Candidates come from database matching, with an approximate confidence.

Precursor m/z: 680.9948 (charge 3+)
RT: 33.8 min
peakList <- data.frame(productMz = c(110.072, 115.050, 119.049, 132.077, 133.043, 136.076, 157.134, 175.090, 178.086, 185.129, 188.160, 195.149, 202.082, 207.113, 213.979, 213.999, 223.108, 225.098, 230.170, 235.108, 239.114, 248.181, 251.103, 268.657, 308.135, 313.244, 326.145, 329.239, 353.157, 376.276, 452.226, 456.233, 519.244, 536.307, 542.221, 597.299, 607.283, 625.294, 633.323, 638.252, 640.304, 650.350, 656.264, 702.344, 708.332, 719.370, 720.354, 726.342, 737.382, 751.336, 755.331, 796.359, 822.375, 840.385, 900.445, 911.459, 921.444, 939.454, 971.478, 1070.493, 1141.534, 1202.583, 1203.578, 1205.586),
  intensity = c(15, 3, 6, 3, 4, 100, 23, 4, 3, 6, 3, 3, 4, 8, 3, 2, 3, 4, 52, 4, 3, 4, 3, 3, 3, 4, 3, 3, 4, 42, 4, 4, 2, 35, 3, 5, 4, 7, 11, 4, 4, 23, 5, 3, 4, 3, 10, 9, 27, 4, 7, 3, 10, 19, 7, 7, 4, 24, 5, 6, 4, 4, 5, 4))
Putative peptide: ALDTSHTNVMAYSNC(+57.02)K(+229.16)
Conf.: near certain, 99%
Competing matches: none close
Chemical formula: C82[13C]4H138N23[15N]O29S2 | Share of listed intensity explained: 85% | Measured neutral mass: 2039.963 Da
Fragment ions:
110.072	imm(H)
133.043	imm(C(cam))
136.076	imm(Y)
157.134	a2
185.129	b2
202.082	internal SN
207.113	internal AY-CO
223.108	internal YS-CO
225.098	internal SH
230.170	whole tag
235.108	internal AY
239.114	internal HT
251.103	internal YS
268.657	y2^2+
308.135	internal TSH-H2O
326.145	internal TSH
353.157	internal HTN
376.276	y1
452.226	internal HTNV
536.307	y2
597.299	a6
607.283	b6-H2O
625.294	b6
633.323	y3-NH3
650.350	y3
708.332	b7-H2O
719.370	y4-H2O
720.354	y4-NH3
726.342	b7
737.382	y4
822.375	b8-H2O
840.385	b8
900.445	y5
911.459	a9
921.444	b9-H2O
939.454	b9
971.478	y6
1070.493	b10
1141.534	b11

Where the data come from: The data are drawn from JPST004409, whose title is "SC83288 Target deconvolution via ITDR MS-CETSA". The material is from Plasmodium falciparum. Digestion enzyme: trypsin. Run on Q Exactive, fragmented with HCD.